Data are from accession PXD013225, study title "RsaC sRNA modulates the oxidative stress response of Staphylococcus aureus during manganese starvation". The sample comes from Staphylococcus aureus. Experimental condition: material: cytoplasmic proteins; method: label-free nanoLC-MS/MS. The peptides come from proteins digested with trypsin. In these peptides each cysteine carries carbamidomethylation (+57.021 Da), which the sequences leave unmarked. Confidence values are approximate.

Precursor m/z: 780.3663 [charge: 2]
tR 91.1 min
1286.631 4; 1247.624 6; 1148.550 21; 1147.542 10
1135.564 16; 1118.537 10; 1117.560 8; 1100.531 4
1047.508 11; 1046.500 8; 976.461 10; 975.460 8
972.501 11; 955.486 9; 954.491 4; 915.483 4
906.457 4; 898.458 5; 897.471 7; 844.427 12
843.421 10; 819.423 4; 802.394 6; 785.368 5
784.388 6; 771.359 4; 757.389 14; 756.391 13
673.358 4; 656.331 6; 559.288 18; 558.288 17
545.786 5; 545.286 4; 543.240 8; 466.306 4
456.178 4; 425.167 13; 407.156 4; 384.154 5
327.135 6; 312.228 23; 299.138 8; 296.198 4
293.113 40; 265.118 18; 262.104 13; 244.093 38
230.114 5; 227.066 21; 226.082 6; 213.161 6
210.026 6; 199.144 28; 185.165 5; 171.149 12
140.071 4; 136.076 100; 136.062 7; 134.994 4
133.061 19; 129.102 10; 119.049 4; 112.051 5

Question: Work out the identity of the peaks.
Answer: 133.061: y1, 262.104: y2, 425.167: y3, 230.114: b2, 673.358: b6, 802.394: b7, 915.483: b8, 972.501: b9, 1135.564: b10, 244.093: y2-H2O, 407.156: y3-H2O, 299.138: b3-H2O, 543.240: b5-NH3, 656.331: b6-NH3, 784.388: b7-H2O, 785.368: b7-NH3, 897.471: b8-H2O, 898.458: b8-NH3, 954.491: b9-H2O, 1117.560: b10-H2O, 1118.537: b10-NH3, 771.359: parent-H2O++, 265.118: internal-YE-CO, 293.113: internal-YE, 327.135: internal-YY, 384.154: internal-GYY, 456.178: internal-YYE, 136.076: immonium Y

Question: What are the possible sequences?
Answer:
1) QTSKDLELGYYEN, 0.99
Apparently also in the isolation window: VVLVTAMSPTPAGEGK, charge 2, m/z 778.92; its peaks: 199.144: b2, 312.228: b3, 558.288: y6, 756.391: y8, 843.421: y9